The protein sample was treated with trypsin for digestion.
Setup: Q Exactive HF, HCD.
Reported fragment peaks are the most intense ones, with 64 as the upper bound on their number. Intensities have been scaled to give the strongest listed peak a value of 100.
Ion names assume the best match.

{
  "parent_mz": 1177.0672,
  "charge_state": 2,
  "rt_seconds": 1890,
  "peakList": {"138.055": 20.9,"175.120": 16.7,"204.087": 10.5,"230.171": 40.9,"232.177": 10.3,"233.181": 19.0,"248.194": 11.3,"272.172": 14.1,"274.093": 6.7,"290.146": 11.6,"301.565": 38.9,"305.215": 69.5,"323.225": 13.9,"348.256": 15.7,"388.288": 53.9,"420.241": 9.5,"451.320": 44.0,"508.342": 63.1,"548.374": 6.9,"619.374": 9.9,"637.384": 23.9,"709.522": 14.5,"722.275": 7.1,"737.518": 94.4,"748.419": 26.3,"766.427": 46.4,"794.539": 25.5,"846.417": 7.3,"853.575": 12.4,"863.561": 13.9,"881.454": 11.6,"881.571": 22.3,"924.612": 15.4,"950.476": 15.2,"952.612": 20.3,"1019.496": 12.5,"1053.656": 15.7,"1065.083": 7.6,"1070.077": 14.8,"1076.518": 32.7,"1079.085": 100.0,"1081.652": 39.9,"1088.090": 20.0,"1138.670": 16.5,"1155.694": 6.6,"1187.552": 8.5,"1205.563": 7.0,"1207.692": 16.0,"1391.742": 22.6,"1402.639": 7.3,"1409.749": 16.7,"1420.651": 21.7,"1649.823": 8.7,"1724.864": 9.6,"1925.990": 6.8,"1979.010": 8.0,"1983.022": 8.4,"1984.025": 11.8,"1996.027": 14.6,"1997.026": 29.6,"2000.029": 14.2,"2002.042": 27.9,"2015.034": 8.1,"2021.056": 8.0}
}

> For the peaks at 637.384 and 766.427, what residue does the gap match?
The residue matching the gap of 129.043 is glutamate (E), residue mass 129.043.

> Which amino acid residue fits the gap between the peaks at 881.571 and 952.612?
The match is alanine (A): gap 71.041, residue mass 71.037.

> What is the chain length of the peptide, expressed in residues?
13 amino acid residues.

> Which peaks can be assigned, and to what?
451.320 [y1]; 508.342 [y2]; 637.384 [y3]; 766.427 [y4]; 881.454 [y5]; 737.518 [b1]; 794.539 [b2]; 881.571 [b3]; 952.612 [b4]; 1081.652 [b5]; 1138.670 [b6]; 619.374 [y3-H2O]; 748.419 [y4-H2O]; 950.476 [y6-H3PO4]; 863.561 [b3-H2O]; 1207.692 [b7-H3PO4]; 709.522 [a1]; 853.575 [a3]; 924.612 [a4]; 1053.656 [a5]; 305.215 [cleaved tag]

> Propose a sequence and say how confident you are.
(tmtpro)-K(tmtpro)GSAEGS(ph)S(ph)DEEGK(tmtpro)
Chance of being right: 0.99
Other contenders: none in contention

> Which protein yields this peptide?
Hepatoma-derived growth factor (Hdgf, P51859), residues 126 to 138.